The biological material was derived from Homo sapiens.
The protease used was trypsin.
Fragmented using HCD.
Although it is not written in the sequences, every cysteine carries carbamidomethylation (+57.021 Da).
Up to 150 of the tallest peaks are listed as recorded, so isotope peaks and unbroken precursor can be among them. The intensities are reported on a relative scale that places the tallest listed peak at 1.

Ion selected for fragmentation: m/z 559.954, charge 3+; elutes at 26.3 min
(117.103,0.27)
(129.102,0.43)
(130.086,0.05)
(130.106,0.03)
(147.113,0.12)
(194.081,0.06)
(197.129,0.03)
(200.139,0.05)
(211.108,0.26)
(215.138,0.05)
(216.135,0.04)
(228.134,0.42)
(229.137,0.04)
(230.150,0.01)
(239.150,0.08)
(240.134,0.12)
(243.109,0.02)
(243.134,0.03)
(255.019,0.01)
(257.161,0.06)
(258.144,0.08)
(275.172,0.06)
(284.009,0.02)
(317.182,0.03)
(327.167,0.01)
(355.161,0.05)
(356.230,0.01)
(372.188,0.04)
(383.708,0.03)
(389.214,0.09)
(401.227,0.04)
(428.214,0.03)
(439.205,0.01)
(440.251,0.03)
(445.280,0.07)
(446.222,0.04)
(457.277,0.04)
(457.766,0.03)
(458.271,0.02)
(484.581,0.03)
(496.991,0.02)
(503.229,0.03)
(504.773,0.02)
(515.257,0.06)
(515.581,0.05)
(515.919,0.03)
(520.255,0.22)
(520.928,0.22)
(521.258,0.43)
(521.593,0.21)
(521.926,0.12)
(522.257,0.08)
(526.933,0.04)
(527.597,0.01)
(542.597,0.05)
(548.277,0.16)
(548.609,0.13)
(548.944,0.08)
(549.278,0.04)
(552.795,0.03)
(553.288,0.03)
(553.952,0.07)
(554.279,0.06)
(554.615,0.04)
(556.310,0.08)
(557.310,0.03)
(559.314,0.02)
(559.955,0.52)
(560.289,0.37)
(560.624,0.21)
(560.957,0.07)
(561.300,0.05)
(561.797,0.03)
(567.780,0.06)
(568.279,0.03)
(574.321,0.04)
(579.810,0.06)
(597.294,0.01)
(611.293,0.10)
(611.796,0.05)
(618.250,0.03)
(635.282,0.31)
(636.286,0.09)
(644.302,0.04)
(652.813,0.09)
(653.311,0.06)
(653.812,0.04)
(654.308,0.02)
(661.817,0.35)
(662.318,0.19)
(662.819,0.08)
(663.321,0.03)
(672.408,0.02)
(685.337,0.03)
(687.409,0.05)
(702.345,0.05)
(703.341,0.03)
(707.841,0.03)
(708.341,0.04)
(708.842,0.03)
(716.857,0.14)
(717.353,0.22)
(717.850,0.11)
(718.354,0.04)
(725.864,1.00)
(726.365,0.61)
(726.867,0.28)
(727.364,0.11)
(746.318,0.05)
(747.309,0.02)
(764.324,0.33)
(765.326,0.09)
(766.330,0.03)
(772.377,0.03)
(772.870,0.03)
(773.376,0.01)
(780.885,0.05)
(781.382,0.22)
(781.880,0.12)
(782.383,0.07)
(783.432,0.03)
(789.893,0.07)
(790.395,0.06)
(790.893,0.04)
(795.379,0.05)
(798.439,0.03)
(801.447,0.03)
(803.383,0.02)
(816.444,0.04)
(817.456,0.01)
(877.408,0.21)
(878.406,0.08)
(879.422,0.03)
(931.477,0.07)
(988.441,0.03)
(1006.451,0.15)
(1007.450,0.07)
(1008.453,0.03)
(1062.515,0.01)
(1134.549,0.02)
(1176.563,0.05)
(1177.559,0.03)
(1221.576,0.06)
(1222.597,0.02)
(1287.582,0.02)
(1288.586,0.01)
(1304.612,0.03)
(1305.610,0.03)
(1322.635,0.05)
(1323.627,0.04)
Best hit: VQKTSKELEDMNQK (0.99)
Modified residues: none | Elemental formula: C69H120N20O26S | Theoretical neutral mass: 1676.8403 Da | Matched intensity: 73% | Bonds covered: 13 of 13 | Species: Homo sapiens | Observed mass: 1676.840 Da | Stretches of unproven order: none
Identified fragments: y1+ at 147.11 | y2+ at 275.17 | y3+ at 389.21 | y4+ at 520.26 | y5+ at 635.28 | y6+ at 764.32 | y7+ at 877.41 | y7++ at 439.21 | y8+ at 1006.45 | y9+ at 1134.55 | y9++ at 567.78 | y10+ at 1221.58 | y10++ at 611.29 | y11+ at 1322.64 | y11++ at 661.82 | y12++ at 725.86 | y13++ at 789.89 | y13+++ at 526.93 | b2+ at 228.13 | b3+ at 356.23 | b4+ at 457.28 | b6+ at 672.41 | b7+ at 801.45 | b7++ at 401.23 | b8++ at 457.77 | b10++ at 579.81 | b12++ at 702.35 | y1-H2O+ at 129.10 | y1-NH3+ at 130.09 | y2-H2O+ at 257.16 | y2-NH3+ at 258.14 | y3-NH3+ at 372.19 | y4-NH3+ at 503.23 | y5-NH3+ at 618.25 | y6-H2O+ at 746.32 | y8-H2O+ at 988.44 | y11-H2O+ at 1304.61 | y11-H2O++ at 652.81 | y12-H2O++ at 716.86 | y12-NH3++ at 717.35 | y13-H2O++ at 780.89 | y13-NH3++ at 781.38 | b2-NH3+ at 211.11 | b4-NH3+ at 440.25 | b7-H2O+ at 783.43 | a2+ at 200.14 | precursor-H2O+++ at 553.95 | precursor+++ at 559.96 | int EL-CO at 215.14 | int SK at 216.14 | int KT at 230.15 | int NQ at 243.11 | int EL at 243.13 | int KTS at 317.18 | int KTSK at 445.28 | int TSKE at 446.22 | y1-H2O+ iso1 at 130.11 | b2+ iso1 at 229.14 | b8++ iso1 at 458.27 | precursor+++ iso1 at 560.29 | precursor+++ iso2 at 560.62 | precursor+++ iso3 at 560.96 | y9++ iso1 at 568.28 | y10++ iso1 at 611.80 | y5+ iso1 at 636.29 | y11-H2O++ iso1 at 653.31 | y11-H2O++ iso2 at 653.81 | y11-H2O++ iso3 at 654.31 | y11++ iso1 at 662.32 | y11++ iso2 at 662.82 | y11++ iso3 at 663.32 | y12-NH3++ iso1 at 717.85 | y12-NH3++ iso2 at 718.35 | y12++ iso1 at 726.37 | y12++ iso2 at 726.87 | y12++ iso3 at 727.36 | y6+ iso1 at 765.33 | y6+ iso2 at 766.33 | y13-NH3++ iso1 at 781.88 | y13-NH3++ iso2 at 782.38 | y13++ iso1 at 790.40 | y13++ iso2 at 790.89 | y7+ iso1 at 878.41 | y8+ iso1 at 1007.45 | y8+ iso2 at 1008.45 | y11-H2O+ iso1 at 1305.61 | y11+ iso1 at 1323.63